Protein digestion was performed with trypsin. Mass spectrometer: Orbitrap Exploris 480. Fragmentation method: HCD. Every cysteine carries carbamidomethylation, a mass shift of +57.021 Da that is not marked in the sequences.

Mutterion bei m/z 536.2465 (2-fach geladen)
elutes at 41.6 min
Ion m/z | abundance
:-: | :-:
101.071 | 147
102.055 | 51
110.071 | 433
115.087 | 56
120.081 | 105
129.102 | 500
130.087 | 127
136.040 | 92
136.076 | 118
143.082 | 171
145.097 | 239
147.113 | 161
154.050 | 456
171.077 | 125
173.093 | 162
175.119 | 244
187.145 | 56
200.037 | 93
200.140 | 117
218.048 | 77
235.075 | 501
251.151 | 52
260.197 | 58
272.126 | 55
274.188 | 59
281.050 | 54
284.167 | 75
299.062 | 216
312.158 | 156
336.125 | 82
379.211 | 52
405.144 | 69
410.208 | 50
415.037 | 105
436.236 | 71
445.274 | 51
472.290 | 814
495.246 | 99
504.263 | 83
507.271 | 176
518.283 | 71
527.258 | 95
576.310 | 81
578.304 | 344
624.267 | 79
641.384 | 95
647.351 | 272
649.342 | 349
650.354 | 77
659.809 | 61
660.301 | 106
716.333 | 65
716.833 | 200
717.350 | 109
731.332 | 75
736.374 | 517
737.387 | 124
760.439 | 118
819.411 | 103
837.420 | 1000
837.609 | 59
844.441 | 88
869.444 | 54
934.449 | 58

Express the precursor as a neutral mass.
Computed: 1070.478 Da. Method: (m/z − 1.00728) × 2.

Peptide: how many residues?
Number of residues: 10.

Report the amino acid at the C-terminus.
Arginine, R.

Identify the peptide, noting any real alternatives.
1. SM[+15.9949]TSAAAFNR	99%

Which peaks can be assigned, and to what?
175.12 is y1, 436.24 is y3, 507.27 is y4, 578.30 is y5, 649.34 is y6, 736.37 is y7, 837.42 is y8, 235.08 is b2, 336.13 is b3, 819.41 is y8-H2O, 410.21 is y8-H2O++, 171.08 is b2-CH4SO, 272.13 is b3-CH4SO, 405.14 is b4-H2O, 120.08 is immonium F

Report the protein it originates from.
Peptidase (RL4068, Q1MBX5, Rhizobium johnstonii), residues 186 to 195; it is shared, with other genes numbering 16.